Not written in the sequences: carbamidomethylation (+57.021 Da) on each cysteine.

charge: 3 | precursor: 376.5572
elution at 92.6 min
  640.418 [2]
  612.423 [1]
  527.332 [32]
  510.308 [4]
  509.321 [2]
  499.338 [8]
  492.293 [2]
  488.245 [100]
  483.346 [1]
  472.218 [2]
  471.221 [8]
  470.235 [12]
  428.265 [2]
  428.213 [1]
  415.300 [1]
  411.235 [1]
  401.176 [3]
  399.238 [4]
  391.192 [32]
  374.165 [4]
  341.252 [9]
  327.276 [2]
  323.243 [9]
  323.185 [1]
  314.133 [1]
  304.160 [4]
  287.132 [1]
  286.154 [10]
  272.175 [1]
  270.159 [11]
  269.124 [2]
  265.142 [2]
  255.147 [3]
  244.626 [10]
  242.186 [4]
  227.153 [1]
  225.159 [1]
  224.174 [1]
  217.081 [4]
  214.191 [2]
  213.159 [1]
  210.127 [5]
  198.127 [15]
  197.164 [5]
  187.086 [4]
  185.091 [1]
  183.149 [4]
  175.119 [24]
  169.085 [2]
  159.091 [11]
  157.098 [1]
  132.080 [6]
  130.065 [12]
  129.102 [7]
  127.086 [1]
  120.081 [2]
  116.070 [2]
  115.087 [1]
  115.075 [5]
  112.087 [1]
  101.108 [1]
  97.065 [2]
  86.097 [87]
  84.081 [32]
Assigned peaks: 175.119 = y1; 304.160 = y2; 391.192 = y3; 488.245 = y4; 244.626 = y4++; 242.186 = b2; 341.252 = b3; 527.332 = b4; 640.418 = b5; 287.132 = y2-NH3; 374.165 = y3-NH3; 470.235 = y4-H2O; 471.221 = y4-NH3; 224.174 = b2-H2O; 225.159 = b2-NH3; 323.243 = b3-H2O; 509.321 = b4-H2O; 510.308 = b4-NH3; 101.108 = a1; 214.191 = a2; 499.338 = a4; 612.423 = a5; 157.098 = internal PS-CO; 185.091 = internal PS; 213.159 = internal LV; 217.081 = internal SE; 286.154 = internal VW; 314.133 = internal PSE; 399.238 = internal LVW; 84.081 = immonium K-NH3; 86.097 = immonium L/I; 112.087 = immonium R-NH3; 159.091 = immonium W
Leading candidate: KLVWIPSER
Probability correct: 99%
Modified residues: none
Formula: C53H86N14O13
Calculated mass: 1126.6499 Da
Precursor error: -0.1 ppm
Intensity explained: 79%
Bond coverage: 7 of 8
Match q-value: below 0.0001
Protein's organism: Mus musculus
Measured neutral mass: 1126.650 Da

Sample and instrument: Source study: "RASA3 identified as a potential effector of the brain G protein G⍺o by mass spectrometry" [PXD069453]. The sample under study is from Mus musculus. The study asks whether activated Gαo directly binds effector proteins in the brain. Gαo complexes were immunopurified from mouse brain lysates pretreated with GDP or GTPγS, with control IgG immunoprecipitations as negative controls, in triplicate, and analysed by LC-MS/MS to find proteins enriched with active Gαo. Recorded for this sample: material: whole brain lysate immunoprecipitate; treatment: control IgG IP; extract: gel plug in-gel tryptic digest. The digesting enzyme was trypsin. Data acquired on Q Exactive Plus.